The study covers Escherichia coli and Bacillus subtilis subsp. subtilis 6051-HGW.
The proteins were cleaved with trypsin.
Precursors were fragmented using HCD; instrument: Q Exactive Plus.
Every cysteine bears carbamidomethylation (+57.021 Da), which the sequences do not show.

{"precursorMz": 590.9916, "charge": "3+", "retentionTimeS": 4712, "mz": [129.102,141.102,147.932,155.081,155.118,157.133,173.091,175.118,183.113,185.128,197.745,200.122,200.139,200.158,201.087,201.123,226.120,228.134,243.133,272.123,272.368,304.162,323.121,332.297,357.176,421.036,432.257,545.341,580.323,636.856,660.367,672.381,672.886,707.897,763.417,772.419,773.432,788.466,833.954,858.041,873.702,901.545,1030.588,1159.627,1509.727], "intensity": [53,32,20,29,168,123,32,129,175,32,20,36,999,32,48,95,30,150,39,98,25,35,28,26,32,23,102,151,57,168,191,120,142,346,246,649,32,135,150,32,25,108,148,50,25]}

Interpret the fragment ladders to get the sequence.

The 3+ precursor at m/z 590.9916 corresponds to a neutral mass of 1769.953 Da.

y series, reading in from the C-terminus, initial value water plus a proton (19.018):
y1 175.118: +156.100 = R
y2 304.162: +129.044 = E
y3 432.257: +128.095 = K
y4 545.341: +113.084 = L/I
y5 660.367: +115.026 = D
y6 788.466: +128.099 = K
y7 901.545: +113.079 = L/I
y8 1030.588: +129.043 = E
y9 1159.627: +129.039 = E
Intact peptide (MH+) less the final y ion: 611.33 = residues not identified by this step

From the N-terminus, the b series, with one proton (1.007) as its origin:
b2 228.134: +227.127 = a gap consistent with A + R, or L/I + N, or Q + V
b3 357.176: +129.042 = E

From b 357.176, y 1159.627 and the neutral mass: 255.16 = a gap consistent with R + V

These steps get as far as {227.127}E{255.16}EELKDLKER, leaving the gaps open. I and L are not distinguished.

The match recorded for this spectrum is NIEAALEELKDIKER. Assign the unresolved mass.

The gap of 227.127 is NI, calculated 227.127.
The gap of 255.16 is AAL, calculated 255.158.
The peptide's calculated mass is 1769.952 Da.

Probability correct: 99%
Explained peaks: internal AL-CO at 157.133, internal EA-CO at 173.091, y1+ at 175.118, internal AL at 185.128, a2+ at 200.139, internal EA at 201.087, b2+ at 228.134, internal IE at 243.133, internal EAA at 272.123, y2+ at 304.162, b3+ at 357.176, y3+ at 432.257, y4+ at 545.341, y9++ at 580.323, y10++ at 636.856, y5+ at 660.367, y11++ at 672.381, y11++ isotope at 672.886, y12++ at 707.897, y13-H2O++ at 763.417, y13++ at 772.419, y6+ at 788.466, y7+ at 901.545, y8+ at 1030.588, y9+ at 1159.627